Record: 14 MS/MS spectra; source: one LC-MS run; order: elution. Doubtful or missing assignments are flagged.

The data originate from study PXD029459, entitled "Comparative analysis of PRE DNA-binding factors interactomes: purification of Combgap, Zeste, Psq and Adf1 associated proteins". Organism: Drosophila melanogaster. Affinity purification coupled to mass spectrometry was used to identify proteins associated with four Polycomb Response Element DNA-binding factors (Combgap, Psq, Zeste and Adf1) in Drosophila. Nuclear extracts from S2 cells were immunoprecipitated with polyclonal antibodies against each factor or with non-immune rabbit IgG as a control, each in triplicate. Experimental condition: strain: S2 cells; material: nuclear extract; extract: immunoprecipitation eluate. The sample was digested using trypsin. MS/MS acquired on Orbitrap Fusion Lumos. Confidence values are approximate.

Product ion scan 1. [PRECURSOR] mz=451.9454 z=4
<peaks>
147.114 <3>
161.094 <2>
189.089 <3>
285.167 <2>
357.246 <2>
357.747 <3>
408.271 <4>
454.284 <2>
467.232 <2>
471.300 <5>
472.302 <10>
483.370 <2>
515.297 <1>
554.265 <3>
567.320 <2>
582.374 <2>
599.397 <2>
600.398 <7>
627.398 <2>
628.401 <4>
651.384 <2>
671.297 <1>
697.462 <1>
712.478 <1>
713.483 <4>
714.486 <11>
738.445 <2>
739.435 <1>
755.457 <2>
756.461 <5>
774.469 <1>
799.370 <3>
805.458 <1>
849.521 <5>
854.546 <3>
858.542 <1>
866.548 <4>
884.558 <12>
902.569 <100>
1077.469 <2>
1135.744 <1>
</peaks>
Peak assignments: 467.232 y3 | 554.265 y4 | 799.370 b7 | 1077.469 b9
What it could be:
  HSTHHAQYDSSSYER	fairly confident
Intensity explained: 5%
Bonds covered: 4 of 14
Neutral mass: 1803.752 Da

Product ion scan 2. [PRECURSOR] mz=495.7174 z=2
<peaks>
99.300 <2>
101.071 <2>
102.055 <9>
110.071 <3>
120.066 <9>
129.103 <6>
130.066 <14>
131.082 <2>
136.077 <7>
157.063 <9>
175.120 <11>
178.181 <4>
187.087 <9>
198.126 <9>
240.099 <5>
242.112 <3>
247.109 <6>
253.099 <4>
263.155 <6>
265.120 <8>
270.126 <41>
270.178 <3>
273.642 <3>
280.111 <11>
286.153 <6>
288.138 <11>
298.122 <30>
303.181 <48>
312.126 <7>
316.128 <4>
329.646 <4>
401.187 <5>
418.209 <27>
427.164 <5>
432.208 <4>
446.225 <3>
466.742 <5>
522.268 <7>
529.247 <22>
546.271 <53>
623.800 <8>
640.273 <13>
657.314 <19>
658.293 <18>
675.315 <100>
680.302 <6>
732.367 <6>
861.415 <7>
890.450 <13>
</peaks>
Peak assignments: 101.071 immonium Q | 102.055 a1 | 175.120 y1 | 273.642 y4++ | 286.153 y2-NH3 | 288.138 a2 | 298.122 b2-H2O | 303.181 y2 | 329.646 y5-NH3++ | 401.187 y3-NH3 | 418.209 y3 | 427.164 b3-H2O | 529.247 y4-NH3 | 546.271 y4 | 658.293 y5-NH3 | 675.315 y5
What it could be:
  EWEQDQR	confident
Intensity explained: 57%
Bonds covered: 5 of 6
Neutral mass: 989.420 Da

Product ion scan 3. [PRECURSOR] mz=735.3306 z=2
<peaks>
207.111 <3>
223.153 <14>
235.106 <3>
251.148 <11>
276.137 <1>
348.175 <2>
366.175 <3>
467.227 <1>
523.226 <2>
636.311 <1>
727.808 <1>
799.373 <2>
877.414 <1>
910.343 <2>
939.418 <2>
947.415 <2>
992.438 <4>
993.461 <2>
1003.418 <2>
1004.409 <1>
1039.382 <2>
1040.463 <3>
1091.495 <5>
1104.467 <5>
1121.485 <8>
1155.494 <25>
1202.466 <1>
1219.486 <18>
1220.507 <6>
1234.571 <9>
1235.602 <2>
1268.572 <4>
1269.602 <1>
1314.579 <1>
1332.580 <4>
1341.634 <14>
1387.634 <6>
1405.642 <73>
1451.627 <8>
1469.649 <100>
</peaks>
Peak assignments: 223.153 a2 | 251.148 b2 | 366.175 b3 | 467.227 b4 | 523.226 y5 | 636.311 y6 | 799.373 y7 | 947.415 b8 | 1003.418 y9 | 1104.467 y10 | 1155.494 y11-CH4SO | 1202.466 y11-NH3 | 1219.486 y11 | 1220.507 b11-H2O | 1314.579 y12-H2O | 1332.580 y12
What it could be:
  HIDTGM(ox)YLGM(ox)SGR	confident
Intensity explained: 28%
Bonds covered: 7 of 12
Neutral mass: 1468.647 Da

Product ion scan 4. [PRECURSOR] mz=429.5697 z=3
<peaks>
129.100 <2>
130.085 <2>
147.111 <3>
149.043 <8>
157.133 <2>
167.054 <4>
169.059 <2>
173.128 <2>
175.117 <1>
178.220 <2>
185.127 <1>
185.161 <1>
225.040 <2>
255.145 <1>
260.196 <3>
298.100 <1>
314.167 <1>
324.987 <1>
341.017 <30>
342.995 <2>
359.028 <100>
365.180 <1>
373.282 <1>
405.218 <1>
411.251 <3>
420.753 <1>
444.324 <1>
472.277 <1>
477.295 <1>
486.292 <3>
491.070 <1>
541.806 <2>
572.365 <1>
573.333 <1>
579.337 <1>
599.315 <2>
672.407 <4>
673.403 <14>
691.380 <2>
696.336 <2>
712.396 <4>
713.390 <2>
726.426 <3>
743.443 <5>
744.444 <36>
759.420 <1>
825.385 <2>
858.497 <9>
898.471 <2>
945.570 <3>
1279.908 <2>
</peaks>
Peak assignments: 129.100 y1-H2O | 130.085 y1-NH3 | 147.111 y1 | 169.059 b2-H2O | 260.196 y2 | 298.100 b3-H2O | 373.282 y3 | 420.753 y7-H2O++ | 444.324 y4 | 477.295 y8-H2O++ | 486.292 y8++ | 541.806 y9-H2O++ | 579.337 y10++ | 696.336 b6-H2O | 825.385 b7-H2O | 858.497 y7
What it could be:
  EGELREEALIK	fairly confident
Intensity explained: 13%
Bonds covered: 7 of 10
Neutral mass: 1285.687 Da

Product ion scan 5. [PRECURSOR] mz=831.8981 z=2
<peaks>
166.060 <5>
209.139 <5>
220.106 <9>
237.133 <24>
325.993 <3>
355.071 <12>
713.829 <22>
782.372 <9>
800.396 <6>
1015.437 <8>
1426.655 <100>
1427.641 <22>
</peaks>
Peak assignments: 209.139 a2 | 237.133 b2 | 713.829 y12++ | 1015.437 y8 | 1426.655 y12
What it could be:
  VHPSNLQAYDEYAR	tentative
Neutral mass: 1661.782 Da

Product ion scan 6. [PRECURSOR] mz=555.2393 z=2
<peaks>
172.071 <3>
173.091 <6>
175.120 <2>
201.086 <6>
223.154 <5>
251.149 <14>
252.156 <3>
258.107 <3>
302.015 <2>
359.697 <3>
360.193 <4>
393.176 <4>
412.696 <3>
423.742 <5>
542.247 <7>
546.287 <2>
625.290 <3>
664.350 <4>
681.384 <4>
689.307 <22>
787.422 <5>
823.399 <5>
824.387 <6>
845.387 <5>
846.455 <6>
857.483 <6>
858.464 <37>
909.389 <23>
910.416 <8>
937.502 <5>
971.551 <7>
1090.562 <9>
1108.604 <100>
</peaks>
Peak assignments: 173.091 a2 | 175.120 y1 | 201.086 b2 | 258.107 b3 | 542.247 y4 | 689.307 y5 | 845.387 y7-CH4SO | 909.389 y7
What it could be:
  AEGYFGM(ox)YR	confident
Intensity explained: 22%
Bonds covered: 5 of 8
Neutral mass: 1108.464 Da

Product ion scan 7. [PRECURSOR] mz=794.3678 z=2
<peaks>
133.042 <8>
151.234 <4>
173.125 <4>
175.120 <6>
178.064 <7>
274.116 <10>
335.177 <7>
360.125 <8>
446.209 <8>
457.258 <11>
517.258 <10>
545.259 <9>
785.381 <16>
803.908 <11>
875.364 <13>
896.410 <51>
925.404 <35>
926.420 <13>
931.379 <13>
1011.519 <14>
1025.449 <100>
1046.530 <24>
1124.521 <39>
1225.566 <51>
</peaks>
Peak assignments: 175.120 y1 | 274.116 b3-H2O | 896.410 y8 | 1025.449 y9 | 1124.521 y10 | 1225.566 y11
What it could be:
  FSGATVEGSVDFTDR	fairly confident
Intensity explained: 55%
Bonds covered: 5 of 14
Neutral mass: 1586.721 Da

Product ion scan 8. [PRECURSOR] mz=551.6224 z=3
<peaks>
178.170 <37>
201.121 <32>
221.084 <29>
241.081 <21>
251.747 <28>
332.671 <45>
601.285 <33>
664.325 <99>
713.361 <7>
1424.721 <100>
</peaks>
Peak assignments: 201.121 a2 | 332.671 y6++ | 601.285 b5 | 664.325 y6 | 1424.721 y12
What it could be:
  DLKEDFLKPGFESK	tentative
Neutral mass: 1651.845 Da

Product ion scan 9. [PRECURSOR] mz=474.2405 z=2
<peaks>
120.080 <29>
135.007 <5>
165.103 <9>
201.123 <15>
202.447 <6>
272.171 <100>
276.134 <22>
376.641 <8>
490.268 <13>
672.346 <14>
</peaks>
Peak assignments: 120.080 immonium F | 272.171 y2 | 276.134 b2 | 672.346 y5
What it could be:
  FQVWDPR	fairly confident
Intensity explained: 75%
Bonds covered: 2 of 6
Neutral mass: 946.466 Da

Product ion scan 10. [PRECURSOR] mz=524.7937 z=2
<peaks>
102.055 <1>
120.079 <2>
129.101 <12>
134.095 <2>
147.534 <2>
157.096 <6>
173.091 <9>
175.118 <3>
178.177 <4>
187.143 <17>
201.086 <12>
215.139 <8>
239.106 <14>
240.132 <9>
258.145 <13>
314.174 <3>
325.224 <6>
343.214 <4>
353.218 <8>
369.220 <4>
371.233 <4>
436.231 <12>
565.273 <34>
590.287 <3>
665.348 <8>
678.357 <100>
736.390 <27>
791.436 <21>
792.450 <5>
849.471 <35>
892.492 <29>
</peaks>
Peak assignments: 102.055 immonium E | 120.079 immonium F | 129.101 a2 | 157.096 b2 | 175.118 y1 | 187.143 int. TI-CO | 215.139 int. TI | 240.132 b3-H2O | 258.145 b3 | 353.218 b4-H2O | 371.233 b4 | 436.231 y3 | 565.273 y4 | 678.357 y5 | 791.436 y6 | 892.492 y7
What it could be:
  GVTILEFNR	confident
Intensity explained: 67%
Bonds covered: 6 of 8
Neutral mass: 1047.573 Da

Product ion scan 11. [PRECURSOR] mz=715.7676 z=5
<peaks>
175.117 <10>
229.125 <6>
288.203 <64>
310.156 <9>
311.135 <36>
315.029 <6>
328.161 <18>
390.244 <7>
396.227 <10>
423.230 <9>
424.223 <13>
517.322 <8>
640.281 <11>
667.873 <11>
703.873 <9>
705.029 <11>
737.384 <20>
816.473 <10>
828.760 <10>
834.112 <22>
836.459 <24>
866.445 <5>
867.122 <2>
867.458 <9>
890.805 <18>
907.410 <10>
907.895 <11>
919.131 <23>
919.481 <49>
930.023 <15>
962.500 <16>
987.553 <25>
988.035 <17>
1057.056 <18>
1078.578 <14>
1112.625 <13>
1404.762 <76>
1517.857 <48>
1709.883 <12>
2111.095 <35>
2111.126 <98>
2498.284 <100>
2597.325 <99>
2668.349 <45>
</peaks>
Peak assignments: 175.117 y1 | 288.203 y2 | 310.156 b3-H2O | 311.135 b3-NH3 | 328.161 b3 | 423.230 b4-H2O | 424.223 b4-NH3 | 866.445 y22+++ | 907.410 b8 | 907.895 b16-NH3++ | 919.131 y24+++ | 919.481 y8-NH3 | 930.023 y16++ | 987.553 y17++ | 1112.625 y19++ | 1404.762 y12 | 1517.857 y13 | 2111.126 y18 | 2498.284 y21 | 2597.325 y22 | 2668.349 y23
What it could be:
  QAQIYSESAVNC(cam)IHDDILIAQLRPGHELDLR	fairly confident
Intensity explained: 72%
Bonds covered: 13 of 30
Neutral mass: 3573.802 Da

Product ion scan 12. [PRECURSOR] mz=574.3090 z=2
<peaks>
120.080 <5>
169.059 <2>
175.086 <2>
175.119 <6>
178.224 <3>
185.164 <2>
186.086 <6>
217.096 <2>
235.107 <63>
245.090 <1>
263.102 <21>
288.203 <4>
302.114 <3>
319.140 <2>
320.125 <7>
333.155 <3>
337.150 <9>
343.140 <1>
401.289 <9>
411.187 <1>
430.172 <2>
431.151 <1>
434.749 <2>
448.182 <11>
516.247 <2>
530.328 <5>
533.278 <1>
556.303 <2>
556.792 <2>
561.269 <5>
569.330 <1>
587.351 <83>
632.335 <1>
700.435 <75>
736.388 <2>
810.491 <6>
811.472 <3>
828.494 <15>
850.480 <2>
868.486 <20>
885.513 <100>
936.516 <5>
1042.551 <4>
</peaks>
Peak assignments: 120.080 immonium F | 175.119 y1 | 186.086 int. GQ | 235.107 a2 | 245.090 b2-H2O | 263.102 b2 | 288.203 y2 | 302.114 b3-H2O | 320.125 b3 | 333.155 int. FGQ | 401.289 y3 | 430.172 b4-H2O | 431.151 b4-NH3 | 434.749 y8-NH3++ | 448.182 b4 | 530.328 y4 | 561.269 b5 | 587.351 y5 | 700.435 y6 | 810.491 y7-H2O | 811.472 y7-NH3 | 828.494 y7 | 868.486 y8-NH3 | 885.513 y8
What it could be:
  DFGQLGELLR	confident
Intensity explained: 91%
Bonds covered: 8 of 9
Neutral mass: 1146.603 Da

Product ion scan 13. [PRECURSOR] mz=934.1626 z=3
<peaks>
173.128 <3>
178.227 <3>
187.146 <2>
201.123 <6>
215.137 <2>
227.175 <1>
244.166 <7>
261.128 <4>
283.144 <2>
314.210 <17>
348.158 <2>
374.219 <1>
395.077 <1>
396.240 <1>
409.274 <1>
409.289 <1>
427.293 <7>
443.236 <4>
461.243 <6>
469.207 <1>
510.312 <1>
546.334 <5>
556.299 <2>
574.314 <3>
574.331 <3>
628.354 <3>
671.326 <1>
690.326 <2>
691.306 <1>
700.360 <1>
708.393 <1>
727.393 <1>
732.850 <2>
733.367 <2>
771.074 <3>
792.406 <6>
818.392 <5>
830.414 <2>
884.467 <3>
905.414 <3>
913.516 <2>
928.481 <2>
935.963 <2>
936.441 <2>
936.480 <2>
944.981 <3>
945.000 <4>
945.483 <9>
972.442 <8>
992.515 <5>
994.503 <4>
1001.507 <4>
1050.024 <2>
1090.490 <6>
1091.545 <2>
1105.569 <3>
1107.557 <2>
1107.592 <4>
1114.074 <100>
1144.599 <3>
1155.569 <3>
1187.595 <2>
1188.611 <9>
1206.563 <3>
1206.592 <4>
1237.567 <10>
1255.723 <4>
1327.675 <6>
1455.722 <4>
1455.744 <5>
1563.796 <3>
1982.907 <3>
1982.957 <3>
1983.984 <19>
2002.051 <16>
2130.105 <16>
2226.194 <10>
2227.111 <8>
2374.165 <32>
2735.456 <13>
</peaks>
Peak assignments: 173.128 a2 | 201.123 b2 | 227.175 int. LL | 244.166 y2 | 261.128 int. LM(ox) | 314.210 b3 | 409.274 b4-H2O | 427.293 b4 | 546.334 a5 | 574.331 b5 | 628.354 y10++ | 727.393 y12-H2O++ | 928.481 parent-NH3+++ | 935.963 y16-H2O++ | 936.480 y16-NH3++ | 944.981 y16++ | 992.515 y17-H2O++ | 1001.507 y17++ | 1105.569 y20-NH3++ | 1114.074 y20++ | 1187.595 y21++ | 1255.723 y10 | 1327.675 b24++ | 2002.051 y17 | 2130.105 y19 | 2227.111 y20 | 2374.165 y21
What it could be:
  SLLLM(ox)PGALGSSWTDFRPQIEQLPK	fairly confident
Intensity explained: 57%
Bonds covered: 10 of 24
Neutral mass: 2799.466 Da

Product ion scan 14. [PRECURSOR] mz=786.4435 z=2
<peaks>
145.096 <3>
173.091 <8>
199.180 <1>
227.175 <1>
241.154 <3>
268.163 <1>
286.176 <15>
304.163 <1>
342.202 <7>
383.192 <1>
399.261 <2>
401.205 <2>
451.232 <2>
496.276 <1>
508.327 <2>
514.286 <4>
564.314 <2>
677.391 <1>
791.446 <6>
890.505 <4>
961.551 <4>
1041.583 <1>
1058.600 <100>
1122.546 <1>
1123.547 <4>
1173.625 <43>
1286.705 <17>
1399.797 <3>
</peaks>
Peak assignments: 145.096 a2 | 173.091 b2 | 199.180 int. LL-CO | 227.175 int. LL | 268.163 b3-H2O | 286.176 b3 | 304.163 y2 | 342.202 int. LLD | 383.192 int. DPAV | 399.261 b4 | 451.232 y3 | 496.276 b5-H2O | 514.286 b5 | 564.314 y4 | 677.391 y5 | 791.446 y6 | 890.505 y7 | 961.551 y8 | 1041.583 y9-NH3 | 1058.600 y9 | 1173.625 y10 | 1286.705 y11 | 1399.797 y12
What it could be:
  TALLDPAVNLLFER	confident
Intensity explained: 95%
Bonds covered: 11 of 13
Neutral mass: 1570.872 Da